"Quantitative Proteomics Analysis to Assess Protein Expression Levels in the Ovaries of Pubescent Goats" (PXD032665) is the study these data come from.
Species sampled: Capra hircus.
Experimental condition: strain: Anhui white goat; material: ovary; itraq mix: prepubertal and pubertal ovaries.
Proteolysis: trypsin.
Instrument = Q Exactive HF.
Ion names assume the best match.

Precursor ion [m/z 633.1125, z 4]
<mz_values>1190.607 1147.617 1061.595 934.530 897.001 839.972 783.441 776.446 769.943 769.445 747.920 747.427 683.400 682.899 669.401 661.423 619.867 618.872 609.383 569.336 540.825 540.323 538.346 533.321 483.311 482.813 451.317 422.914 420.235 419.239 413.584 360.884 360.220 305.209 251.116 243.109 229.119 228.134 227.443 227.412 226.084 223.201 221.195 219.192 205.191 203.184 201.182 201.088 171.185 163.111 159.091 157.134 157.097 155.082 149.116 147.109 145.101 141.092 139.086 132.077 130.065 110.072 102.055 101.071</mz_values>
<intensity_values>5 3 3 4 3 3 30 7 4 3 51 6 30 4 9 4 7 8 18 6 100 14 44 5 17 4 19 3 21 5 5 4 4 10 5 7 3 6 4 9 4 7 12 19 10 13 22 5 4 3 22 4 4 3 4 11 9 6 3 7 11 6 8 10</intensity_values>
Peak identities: y_1 451.32, y_2 538.35, y_3 609.38, b_1 420.24, b_2 533.32, b_3^2 483.31, b_4^2 540.83, b_6^2 683.40, b_7^2 747.92, b_8^2 783.44, b_9^2 839.97, b_10^2 897.00, y_4-18^2 360.22, y_8-17 1147.62, internal-LN 228.13, internal-VE 229.12, internal-NQ 243.11, immonium Q 101.07, immonium E 102.06, immonium W 159.09, whole tag 305.21
First choice: (itraq8)-DLK(itraq8)DWVEALNQASK(itraq8)
Posterior probability: 0.99
Calculated mass: 2528.4367 Da; Precursor error: -6.2 ppm; Matched intensity: 59%; Bonds covered: 12 of 13; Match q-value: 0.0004; Observed mass: 2528.421 Da; Order not shown by the fragments: W5-V6